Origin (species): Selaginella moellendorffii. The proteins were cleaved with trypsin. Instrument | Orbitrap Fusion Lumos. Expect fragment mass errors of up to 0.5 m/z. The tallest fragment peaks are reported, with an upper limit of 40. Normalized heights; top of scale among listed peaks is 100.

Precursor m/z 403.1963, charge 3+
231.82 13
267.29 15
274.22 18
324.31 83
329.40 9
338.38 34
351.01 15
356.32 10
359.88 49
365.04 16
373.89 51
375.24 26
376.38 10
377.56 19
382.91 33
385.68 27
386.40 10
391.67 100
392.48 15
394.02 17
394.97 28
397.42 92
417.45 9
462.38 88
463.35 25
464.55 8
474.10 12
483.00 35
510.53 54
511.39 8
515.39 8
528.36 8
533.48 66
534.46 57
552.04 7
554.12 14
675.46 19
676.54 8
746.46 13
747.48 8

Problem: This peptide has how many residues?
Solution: Its length is 10 residues.

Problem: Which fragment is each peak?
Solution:
y_3: 375.24
y_4: 462.38
y_4(2+): 231.82
y_5: 533.48
y_5(2+): 267.29
y_8(2+): 483.00
b_4: 528.36
b_5: 675.46
b_5(2+): 338.38
b_6: 746.46
b_6(2+): 373.89
b_7(2+): 417.45
b_5-H2O(2+): 329.40
b_6-H2O(2+) or y_9(3+): 365.04
b_8(2+) or y_8-H2O(2+): 474.10
p-H2O(3+): 397.42
y_4 iso1: 463.35
b_5 iso1: 676.54
b_6 iso1: 747.48

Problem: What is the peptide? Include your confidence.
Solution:
* DQHFFASIDK	99%